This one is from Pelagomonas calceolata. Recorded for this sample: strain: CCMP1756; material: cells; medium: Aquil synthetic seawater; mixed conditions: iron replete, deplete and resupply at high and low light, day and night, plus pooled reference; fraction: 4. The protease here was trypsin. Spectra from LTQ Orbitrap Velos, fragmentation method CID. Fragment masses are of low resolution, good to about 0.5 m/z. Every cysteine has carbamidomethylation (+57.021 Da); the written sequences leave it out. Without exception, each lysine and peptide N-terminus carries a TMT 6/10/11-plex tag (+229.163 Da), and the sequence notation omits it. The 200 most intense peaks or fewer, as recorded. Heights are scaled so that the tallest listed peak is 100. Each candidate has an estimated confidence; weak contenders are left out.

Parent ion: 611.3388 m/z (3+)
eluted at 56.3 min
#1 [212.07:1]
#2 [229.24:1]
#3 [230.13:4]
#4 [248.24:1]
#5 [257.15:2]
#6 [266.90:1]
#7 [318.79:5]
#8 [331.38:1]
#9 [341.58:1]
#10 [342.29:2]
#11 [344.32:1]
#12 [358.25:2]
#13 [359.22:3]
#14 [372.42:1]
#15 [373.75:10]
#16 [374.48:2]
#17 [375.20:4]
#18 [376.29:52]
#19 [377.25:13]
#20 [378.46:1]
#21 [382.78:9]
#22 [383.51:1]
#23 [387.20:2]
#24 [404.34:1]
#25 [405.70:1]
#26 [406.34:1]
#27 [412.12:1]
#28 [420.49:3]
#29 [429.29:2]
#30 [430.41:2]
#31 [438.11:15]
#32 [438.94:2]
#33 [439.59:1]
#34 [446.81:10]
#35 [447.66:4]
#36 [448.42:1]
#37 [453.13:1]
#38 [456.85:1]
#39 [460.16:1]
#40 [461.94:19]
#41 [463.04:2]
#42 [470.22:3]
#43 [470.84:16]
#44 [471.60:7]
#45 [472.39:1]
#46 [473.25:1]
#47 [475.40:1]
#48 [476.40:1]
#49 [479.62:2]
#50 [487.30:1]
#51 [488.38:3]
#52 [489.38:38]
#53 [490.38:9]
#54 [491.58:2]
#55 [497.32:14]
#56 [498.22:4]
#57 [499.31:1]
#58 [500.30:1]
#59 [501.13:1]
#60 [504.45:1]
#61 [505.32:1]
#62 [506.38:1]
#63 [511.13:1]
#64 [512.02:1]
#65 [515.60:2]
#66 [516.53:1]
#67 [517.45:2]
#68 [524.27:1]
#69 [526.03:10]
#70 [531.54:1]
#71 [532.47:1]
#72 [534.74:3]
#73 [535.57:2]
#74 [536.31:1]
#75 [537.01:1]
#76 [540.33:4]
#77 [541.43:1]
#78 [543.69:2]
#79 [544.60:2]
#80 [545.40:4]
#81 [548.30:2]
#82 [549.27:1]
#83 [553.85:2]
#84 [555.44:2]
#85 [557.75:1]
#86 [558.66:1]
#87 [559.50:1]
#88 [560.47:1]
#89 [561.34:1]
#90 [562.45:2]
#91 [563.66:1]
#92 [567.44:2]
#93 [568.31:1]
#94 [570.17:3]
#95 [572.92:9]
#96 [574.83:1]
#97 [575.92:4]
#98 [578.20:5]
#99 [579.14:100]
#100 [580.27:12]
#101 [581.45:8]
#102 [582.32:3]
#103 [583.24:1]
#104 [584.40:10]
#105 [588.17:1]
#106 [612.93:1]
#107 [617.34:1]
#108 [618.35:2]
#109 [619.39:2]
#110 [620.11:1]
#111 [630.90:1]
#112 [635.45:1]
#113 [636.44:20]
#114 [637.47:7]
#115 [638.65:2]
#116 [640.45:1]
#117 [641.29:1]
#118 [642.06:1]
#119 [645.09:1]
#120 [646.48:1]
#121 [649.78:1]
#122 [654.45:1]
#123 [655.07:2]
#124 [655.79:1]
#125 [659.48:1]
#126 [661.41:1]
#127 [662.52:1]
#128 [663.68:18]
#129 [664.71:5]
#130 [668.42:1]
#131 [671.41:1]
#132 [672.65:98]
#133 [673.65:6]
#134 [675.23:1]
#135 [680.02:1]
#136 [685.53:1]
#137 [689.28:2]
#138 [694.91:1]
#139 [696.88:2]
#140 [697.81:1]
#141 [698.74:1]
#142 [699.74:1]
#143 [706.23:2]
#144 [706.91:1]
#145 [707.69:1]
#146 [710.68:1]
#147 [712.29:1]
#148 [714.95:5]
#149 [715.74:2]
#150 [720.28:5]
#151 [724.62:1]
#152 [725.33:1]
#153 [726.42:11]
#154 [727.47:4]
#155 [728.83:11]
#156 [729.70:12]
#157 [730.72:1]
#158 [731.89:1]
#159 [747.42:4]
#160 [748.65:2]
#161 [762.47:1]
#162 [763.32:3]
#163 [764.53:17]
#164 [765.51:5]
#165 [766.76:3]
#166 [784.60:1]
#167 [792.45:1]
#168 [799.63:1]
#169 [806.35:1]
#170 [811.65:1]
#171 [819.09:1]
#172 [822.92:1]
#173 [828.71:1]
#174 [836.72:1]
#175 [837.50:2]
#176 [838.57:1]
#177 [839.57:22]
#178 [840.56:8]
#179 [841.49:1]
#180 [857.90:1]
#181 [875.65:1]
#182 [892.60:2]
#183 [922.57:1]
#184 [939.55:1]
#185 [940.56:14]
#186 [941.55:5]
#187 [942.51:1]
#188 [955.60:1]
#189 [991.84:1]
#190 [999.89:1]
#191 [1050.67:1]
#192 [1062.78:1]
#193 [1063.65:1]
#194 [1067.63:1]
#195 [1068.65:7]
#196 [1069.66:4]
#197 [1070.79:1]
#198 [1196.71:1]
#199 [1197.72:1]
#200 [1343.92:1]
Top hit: FYGELTQQM[Oxidation]IK (very high, 99%)
Chemical formula: C78[13C]8H136N16[15N]2O23S
Theoretical neutral mass: 1830.9956 Da
Mass error: -0.5 ppm
Bond coverage: 8 of 10
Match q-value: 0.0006
Measured neutral mass: 1830.995 Da
Peak assignments:
| m/z | ion |
|---|---|
| 376.29 | y1 |
| 489.38 | y2 |
| 636.44 | y3 |
| 318.79 | y3(2+) |
| 764.53 | y4 |
| 382.78 | y4(2+) |
| 446.81 | y5(2+) |
| 497.32 | y6(2+) |
| 540.33 | b2 |
| 726.42 | b4 |
| 839.57 | b5 |
| 420.49 | b5(2+) |
| 940.56 | b6 |
| 470.84 | b6(2+) |
| 1068.65 | b7 |
| 534.74 | b7(2+) |
| 672.65 | b9(2+) |
| 359.22 | y1-NH3 |
| 747.42 | y4-NH3 |
| 488.38 | y6-H2O(2+) |
| 461.94 | b6-H2O(2+) |
| 526.03 | b7-H2O(2+) |
| 728.83 | b10(2+) or y10(2+) |
| 490.38 | y2 13C |
| 541.43 | b2 13C |
| 637.47 | y3 13C |
| 727.47 | b4 13C |
| 765.51 | y4 13C |
| 840.56 | b5 13C |
| 941.55 | b6 13C |
| 1069.66 | b7 13C |